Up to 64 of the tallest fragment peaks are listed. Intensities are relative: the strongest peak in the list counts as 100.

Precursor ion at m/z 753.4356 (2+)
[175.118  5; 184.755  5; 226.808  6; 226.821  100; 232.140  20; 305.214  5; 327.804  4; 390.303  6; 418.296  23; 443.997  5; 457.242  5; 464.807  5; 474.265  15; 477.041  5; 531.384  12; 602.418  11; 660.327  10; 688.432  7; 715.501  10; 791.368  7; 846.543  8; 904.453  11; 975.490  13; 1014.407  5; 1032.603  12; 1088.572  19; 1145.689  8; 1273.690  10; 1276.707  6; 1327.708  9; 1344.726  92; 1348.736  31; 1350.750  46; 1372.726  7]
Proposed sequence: [TMTpro]-LLALMGELEGR [uncertain]; or [TMTpro]-LLAIMGELEGR [uncertain]
Mass alone cannot separate the I and L versions.
Precursor neutral mass: 1504.857 Da
Assignments, taking the likeliest candidate: b1 at 418.296 | y2 at 232.140 | y10 at 1088.572 | y4 at 474.265 | y9 at 975.490 | b7 at 1032.603 | b2 at 531.384 | y8 at 904.453 | b3 at 602.418 | y6 at 660.327 | b4 at 715.501 | b5 at 846.543 | b8 at 1145.689 | y7 at 791.368 | a1 at 390.303 | y4-NH3 at 457.242 | y1 at 175.118 | cleaved tag at 305.214

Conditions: The peptides come from proteins digested with trypsin. The experiment used Orbitrap Fusion Lumos as its mass spectrometer.